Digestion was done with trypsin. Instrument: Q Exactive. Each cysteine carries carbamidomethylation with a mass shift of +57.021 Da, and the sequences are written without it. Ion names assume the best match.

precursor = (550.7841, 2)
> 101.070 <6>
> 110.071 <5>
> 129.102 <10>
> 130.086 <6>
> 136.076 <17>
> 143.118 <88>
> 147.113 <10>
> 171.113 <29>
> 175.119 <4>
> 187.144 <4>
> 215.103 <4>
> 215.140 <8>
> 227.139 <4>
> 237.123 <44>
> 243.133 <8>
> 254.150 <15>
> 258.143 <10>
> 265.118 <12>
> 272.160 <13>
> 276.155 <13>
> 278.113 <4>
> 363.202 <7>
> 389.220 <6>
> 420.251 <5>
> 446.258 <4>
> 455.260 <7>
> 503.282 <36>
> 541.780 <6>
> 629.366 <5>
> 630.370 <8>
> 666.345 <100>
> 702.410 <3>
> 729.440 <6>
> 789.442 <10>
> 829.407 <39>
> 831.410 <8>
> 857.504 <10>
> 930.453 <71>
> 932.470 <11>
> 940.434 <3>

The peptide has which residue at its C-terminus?
Lysine, symbol K.

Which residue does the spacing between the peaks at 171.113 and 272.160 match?
With a residue mass of 101.048, threonine (T) matches the gap of 101.047.

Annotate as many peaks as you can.
147.11 (y1); 276.16 (y2); 446.26 (y4); 503.28 (y5); 666.35 (y6); 829.41 (y7); 930.45 (y8); 171.11 (b2); 272.16 (b3); 129.10 (y1-H2O); 130.09 (y1-NH3); 258.14 (y2-H2O); 254.15 (b3-H2O); 143.12 (a2); 541.78 (parent-H2O^2); 187.14 (int IT-CO); 215.14 (int IT); 237.12 (int TY-CO); 243.13 (int IE); 265.12 (int TY); 278.11 (int YGG); 136.08 (imm. Y)

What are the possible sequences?
1) GITYYGGIEK: 99%

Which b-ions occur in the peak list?
b2 and b3.

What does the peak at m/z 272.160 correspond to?
m/z 272.160 corresponds to b3, i.e. the first 3 residues (GIT), charge 1+.

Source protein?
Uncharacterized protein, isoform B (Dmel\CG17450, Q8IRZ1), residues 393 to 402 (other genes whose proteins hold it: 1).